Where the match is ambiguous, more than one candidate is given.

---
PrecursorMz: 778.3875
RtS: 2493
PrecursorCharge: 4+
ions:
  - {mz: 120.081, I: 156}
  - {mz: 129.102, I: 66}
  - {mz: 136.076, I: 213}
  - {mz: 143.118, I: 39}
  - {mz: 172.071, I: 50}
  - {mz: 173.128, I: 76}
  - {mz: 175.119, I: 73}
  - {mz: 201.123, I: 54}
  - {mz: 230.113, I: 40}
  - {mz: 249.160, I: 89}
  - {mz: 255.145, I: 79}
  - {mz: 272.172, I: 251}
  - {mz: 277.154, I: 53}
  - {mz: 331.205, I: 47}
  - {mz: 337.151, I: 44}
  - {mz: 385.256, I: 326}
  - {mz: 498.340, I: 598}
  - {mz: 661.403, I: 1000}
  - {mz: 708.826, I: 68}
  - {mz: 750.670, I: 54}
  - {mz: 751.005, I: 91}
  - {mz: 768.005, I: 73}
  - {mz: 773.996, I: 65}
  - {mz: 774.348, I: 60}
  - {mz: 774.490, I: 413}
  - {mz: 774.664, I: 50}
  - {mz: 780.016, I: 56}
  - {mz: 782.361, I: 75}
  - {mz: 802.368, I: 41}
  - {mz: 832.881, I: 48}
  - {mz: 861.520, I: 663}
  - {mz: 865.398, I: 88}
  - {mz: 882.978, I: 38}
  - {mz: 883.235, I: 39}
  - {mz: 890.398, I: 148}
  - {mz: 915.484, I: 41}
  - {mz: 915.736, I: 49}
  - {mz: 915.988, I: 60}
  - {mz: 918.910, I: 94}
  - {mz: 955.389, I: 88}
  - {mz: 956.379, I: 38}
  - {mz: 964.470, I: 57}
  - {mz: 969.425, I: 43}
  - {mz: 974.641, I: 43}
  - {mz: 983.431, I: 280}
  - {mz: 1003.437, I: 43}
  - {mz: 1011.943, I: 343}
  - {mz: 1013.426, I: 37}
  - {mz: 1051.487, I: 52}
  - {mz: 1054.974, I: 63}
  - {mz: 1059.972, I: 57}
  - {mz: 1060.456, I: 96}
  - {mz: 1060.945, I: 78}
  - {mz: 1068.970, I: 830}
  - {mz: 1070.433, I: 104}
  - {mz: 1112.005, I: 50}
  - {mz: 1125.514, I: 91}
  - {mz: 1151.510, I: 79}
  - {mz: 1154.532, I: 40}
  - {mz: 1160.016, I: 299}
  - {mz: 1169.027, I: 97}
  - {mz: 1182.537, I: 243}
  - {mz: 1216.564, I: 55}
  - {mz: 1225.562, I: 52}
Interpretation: FGGFGRQDVSMPHFTDGEGNLSLYLLPR
Confidence: very strong, 99%
Alternative assignments: none found
Monoisotopic mass: 3109.5080 Da
Precursor error: +4.1 ppm
Share of listed intensity explained: 83%
Bonds covered: 19 of 27
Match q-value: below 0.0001
Protein's organism: Akkermansia muciniphila
Fragment matches: 120.08 is Imm-F | 136.08 is Imm-Y | 172.07 is int. GN | 173.13 is int. LS-CO | 175.12 is y1 | 201.12 is int. LS | 249.16 is int. LY-CO | 255.15 is y2-NH3 | 272.17 is y2 | 277.15 is int. LY | 331.21 is y5 2+ | 385.26 is y3 | 498.34 is y4 | 661.40 is y5 | 708.83 is b13 2+ | 750.67 is b21 3+ | 751.01 is b21 3+ isotope | 774.49 is y6 | 782.36 is b14 2+ | 832.88 is b15 2+ | 861.52 is y7 | 865.40 is b8 | 890.40 is b16 2+ | 918.91 is b17 2+ | 964.47 is b9 | 983.43 is b18 2+ | 1003.44 is b19-NH3 2+ | 1011.94 is b19 2+ | 1051.49 is b10 | 1060.46 is b20-NH3 2+ | 1068.97 is b20 2+ | 1125.51 is b21 2+ | 1160.02 is b22-H2O 2+ | 1169.03 is b22 2+ | 1182.54 is b11 | 1216.56 is b23-H2O 2+ | 1225.56 is b23 2+

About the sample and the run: The sample comes from Akkermansia muciniphila ATCC BAA-835. Experimental condition: strain: MucT (ATCC BAA-835); material: cells; medium: basal medium; treatment: vehicle control; time: 21 h. Proteolytic enzyme: trypsin. Setup: Orbitrap Exploris 480, HCD.